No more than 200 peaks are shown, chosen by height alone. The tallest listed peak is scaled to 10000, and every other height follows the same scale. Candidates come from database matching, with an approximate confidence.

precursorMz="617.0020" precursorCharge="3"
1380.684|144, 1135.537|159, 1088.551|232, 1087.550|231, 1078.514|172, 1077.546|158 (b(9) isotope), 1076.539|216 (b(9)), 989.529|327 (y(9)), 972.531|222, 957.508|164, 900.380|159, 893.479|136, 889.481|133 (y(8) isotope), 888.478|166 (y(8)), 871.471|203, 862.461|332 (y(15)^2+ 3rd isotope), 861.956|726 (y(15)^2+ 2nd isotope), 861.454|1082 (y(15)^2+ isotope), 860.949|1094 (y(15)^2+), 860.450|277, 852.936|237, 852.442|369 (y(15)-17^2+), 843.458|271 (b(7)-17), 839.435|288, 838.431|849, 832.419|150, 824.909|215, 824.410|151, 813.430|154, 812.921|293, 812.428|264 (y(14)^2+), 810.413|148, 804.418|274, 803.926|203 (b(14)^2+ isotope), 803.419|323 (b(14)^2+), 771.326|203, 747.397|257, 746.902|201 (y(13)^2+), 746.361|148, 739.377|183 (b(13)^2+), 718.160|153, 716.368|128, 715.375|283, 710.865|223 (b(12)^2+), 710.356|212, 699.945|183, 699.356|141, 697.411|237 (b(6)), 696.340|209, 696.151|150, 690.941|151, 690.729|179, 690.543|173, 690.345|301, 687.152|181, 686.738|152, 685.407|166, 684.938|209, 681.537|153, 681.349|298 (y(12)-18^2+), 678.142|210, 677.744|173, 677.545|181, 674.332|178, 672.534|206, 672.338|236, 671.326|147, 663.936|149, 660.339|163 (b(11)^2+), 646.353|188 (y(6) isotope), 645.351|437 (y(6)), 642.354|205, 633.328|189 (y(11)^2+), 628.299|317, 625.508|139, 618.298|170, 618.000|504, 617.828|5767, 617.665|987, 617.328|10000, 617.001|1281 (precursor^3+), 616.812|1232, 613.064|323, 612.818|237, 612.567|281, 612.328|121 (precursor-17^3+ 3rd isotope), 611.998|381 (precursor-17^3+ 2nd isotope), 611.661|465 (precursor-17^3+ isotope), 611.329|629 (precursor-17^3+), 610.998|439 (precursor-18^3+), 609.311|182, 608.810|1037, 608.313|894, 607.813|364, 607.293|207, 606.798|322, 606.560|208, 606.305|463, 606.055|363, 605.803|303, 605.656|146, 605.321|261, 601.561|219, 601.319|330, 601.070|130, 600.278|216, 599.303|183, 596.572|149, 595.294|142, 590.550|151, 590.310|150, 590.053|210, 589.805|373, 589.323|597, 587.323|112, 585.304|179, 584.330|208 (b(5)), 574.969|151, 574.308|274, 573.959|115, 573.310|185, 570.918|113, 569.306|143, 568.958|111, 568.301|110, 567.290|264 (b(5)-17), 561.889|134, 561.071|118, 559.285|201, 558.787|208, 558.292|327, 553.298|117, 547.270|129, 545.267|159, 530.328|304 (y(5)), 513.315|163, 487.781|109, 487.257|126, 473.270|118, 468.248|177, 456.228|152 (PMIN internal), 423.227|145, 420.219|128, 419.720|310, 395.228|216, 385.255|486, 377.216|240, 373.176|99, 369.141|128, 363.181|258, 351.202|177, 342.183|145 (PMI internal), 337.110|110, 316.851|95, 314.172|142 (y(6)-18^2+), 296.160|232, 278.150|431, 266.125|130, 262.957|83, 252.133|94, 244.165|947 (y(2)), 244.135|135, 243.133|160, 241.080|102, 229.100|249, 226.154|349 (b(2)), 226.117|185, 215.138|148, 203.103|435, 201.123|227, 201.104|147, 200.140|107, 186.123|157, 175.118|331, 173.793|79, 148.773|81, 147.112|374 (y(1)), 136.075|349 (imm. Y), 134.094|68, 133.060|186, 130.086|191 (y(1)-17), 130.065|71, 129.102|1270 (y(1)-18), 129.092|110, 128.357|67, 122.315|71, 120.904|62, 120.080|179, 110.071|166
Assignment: KPMINLYTDKDTGKPK (very high)
Mods: none | Elemental formula: C82H137N21O25S | Calculated monoisotopic mass: 1847.9815 Da | Mass error: +1.4 ppm | Matched intensity: 25% | Bond coverage: 14 of 15 | Protein match: TATA-binding protein-associated factor 2N (TAF15, Q92804) | Protein's organism: Homo sapiens | Residues whose order the peaks leave open: I4-N5

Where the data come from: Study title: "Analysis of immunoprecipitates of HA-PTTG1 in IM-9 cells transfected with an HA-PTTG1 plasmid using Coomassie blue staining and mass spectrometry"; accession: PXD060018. The sample analysed here came from Homo sapiens. Recorded for this sample: strain: IM-9; material: cells; genotype: overexpression of HA-PTTG1; treatment: anti-HA immunoprecipitation (bait HA-PTTG1); extract: anti-HA agarose immunoprecipitate, SDS-PAGE gel bands. The peptides result from digestion with trypsin. These are HCD spectra acquired on LTQ Orbitrap.